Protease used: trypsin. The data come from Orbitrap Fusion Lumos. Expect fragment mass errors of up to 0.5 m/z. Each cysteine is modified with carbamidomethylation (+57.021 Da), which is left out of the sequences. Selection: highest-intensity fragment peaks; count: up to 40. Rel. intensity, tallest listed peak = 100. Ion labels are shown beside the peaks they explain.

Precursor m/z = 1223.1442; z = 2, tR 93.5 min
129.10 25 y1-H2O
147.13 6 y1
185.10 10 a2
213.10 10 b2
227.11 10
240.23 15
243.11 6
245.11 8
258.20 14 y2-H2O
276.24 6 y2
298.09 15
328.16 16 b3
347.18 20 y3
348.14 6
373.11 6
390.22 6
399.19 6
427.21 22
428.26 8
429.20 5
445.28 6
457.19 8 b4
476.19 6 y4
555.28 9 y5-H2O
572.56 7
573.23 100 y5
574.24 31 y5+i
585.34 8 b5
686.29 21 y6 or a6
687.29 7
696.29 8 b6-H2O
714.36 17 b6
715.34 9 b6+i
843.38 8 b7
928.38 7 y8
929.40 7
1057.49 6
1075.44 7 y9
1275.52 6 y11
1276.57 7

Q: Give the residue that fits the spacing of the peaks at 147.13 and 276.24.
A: That is a gap of 129.11, so it matches glutamate (E) (residue mass 129.04).

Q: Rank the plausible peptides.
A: VLDEKEETLLSLFNQLPEAEK
Match confidence: very high, 99%